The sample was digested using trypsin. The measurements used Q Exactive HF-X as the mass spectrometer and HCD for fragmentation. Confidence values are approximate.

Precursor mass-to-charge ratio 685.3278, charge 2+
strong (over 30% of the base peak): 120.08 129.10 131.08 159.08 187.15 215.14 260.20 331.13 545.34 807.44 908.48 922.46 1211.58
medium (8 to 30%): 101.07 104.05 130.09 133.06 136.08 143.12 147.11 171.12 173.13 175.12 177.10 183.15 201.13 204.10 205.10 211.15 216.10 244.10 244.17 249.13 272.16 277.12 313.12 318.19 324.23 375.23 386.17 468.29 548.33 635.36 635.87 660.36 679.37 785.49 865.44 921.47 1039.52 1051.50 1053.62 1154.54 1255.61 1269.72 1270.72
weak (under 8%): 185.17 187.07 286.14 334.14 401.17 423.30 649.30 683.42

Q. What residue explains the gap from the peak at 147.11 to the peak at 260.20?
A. Gap 113.09: leucine or isoleucine (L/I), residue mass 113.08.

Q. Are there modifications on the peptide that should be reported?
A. Nope.

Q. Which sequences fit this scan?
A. SAGDMTFDGIDIK [confident]

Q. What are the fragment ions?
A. imm. M 104.05, imm. F 120.08, y1-H2O 129.10, y1-NH3 130.09, a2 131.08, GI-CO internal 143.12, y1 147.11, b2 159.08, GI internal 171.12, b3 216.10, AGD internal 244.10, TF internal 249.13, y2 260.20, DGI internal 286.14, b4-H2O 313.12, b4 331.13, y3 375.23, DGID internal 401.17, y5 545.34, y6 660.36, y7 807.44, y8 908.48, y9 1039.52, y10 1154.54, y11 1211.58

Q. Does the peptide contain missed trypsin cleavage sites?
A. No missed cleavages.

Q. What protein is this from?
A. ABC transporter ATP-binding protein (C122C_1874, A0ABP2AZ66, Leuconostoc gasicomitatum), residues 388 to 400.